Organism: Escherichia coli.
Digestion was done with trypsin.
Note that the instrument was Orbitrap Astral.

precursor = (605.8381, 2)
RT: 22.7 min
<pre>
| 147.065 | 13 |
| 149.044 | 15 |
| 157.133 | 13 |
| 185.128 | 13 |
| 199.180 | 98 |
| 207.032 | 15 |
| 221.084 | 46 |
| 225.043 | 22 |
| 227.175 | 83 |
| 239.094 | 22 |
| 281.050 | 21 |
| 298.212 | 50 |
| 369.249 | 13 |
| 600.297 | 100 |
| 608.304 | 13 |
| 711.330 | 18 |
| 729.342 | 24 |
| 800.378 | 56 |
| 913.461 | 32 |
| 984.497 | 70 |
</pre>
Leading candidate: LLALAEPTSN(-nh3)AK (prob. 0.35)
Measured neutral mass: 1209.662 Da
Marked peaks:
157.133 → LA-CO internal
185.128 → LA internal
199.180 → a2
227.175 → b2
298.212 → b3
369.249 → LALA internal
600.297 → y6
711.330 → y7-H2O
729.342 → y7
800.378 → y8
913.461 → y9
984.497 → y10